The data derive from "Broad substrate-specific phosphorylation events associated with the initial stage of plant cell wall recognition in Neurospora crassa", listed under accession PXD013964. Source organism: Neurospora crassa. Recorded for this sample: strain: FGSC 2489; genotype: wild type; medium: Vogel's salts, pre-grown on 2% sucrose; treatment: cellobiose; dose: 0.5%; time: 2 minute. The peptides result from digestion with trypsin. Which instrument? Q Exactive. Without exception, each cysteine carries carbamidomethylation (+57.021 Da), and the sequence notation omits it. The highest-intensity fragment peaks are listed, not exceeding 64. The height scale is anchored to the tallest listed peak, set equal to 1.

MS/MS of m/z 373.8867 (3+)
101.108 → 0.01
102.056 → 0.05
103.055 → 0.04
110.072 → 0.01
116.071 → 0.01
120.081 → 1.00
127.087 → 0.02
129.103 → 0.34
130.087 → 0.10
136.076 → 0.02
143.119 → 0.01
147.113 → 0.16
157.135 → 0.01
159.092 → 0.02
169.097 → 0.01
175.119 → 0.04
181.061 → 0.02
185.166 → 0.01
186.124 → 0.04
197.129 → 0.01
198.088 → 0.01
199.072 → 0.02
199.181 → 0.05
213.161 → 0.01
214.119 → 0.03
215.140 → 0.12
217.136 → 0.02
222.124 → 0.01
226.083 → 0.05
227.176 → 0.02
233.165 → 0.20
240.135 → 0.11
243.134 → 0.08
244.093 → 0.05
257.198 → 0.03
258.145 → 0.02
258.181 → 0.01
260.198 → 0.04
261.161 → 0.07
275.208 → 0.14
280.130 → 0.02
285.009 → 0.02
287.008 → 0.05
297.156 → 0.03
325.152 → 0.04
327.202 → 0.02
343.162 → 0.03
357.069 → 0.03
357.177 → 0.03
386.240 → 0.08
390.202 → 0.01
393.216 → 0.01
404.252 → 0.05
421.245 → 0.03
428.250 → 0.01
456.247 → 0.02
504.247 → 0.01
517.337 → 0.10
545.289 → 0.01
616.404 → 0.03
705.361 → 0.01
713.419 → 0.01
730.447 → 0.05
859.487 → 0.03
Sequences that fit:
1. FLENVLEKK | 99%
Modifications: none | Elemental formula: C52H86N12O15 | Error: +4.2 ppm | Explained intensity: 84% | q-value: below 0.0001 | Neutral mass: 1118.638 Da | Residues whose order the peaks leave open: F1-L2
Peak annotations:
  101.108 imm K
  102.056 imm E
  120.081 imm F
  129.103 y_1-H2O
  130.087 y_1-NH3
  147.113 y_1
  185.166 int VL-CO
  186.124 int NV-CO
  213.161 int VL
  214.119 int NV
  215.140 int LE-CO
  226.083 int EN-H2O
  233.165 a_2
  240.135 int EK-H2O
  243.134 int LE
  244.093 int EN
  257.198 y_2-H2O
  258.145 int EK
  258.181 y_2-NH3
  261.161 b_2
  275.208 y_2
  325.152 int ENV-H2O
  327.202 int NVL
  343.162 int ENV
  357.177 int LEN
  386.240 y_3-H2O
  390.202 b_3
  404.252 y_3
  421.245 y_7-H2O^2
  456.247 int LENV
  504.247 b_4
  517.337 y_4
  616.404 y_5
  713.419 y_6-NH3
  730.447 y_6
  859.487 y_7